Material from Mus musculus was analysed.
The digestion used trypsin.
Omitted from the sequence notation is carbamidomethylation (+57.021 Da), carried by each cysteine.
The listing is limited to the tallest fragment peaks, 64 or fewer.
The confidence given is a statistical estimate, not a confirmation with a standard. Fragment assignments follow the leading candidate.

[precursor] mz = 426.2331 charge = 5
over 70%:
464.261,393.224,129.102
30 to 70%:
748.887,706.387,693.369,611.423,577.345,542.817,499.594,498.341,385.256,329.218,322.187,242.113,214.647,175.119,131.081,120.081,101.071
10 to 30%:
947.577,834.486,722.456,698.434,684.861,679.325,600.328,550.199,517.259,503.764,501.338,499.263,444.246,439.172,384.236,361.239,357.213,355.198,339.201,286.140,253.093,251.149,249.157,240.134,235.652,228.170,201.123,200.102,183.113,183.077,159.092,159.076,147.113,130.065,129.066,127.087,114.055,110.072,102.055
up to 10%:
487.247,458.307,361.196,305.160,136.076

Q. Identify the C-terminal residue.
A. Arginine (R).

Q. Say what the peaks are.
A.
- y1 +R, 175.119
- y2 +F, 322.187
- y3 +A, 393.224
- y4 +A, 464.261
- y5 +L, 577.345
- y6 +E, 706.387
- y7 +K, 834.486
- y9 2+ +HL, 542.817
- y10 2+ +D, 600.328
- y11 2+ +W, 693.369
- b2 +VK, 228.170
- b3 +E, 357.213
- y2-NH3, 305.160
- y11-NH3 2+, 684.861
- y12-NH3 2+, 748.887
- b3-H2O, 339.201
- a3, 329.218
- int. SA-CO, 131.081
- int. SA, 159.076
- int. AQ, 200.102
- int. HL, 251.149
- int. DH, 253.093
- int. WDH, 439.172
- int. KEVS, 444.246
- immonium Q, 101.071
- immonium E, 102.055
- immonium H, 110.072
- immonium F, 120.081
- immonium W, 159.092

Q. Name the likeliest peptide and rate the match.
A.
#1 VKEVSAQWDHLKELAAFR [very high]

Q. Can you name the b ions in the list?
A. b2 and b3.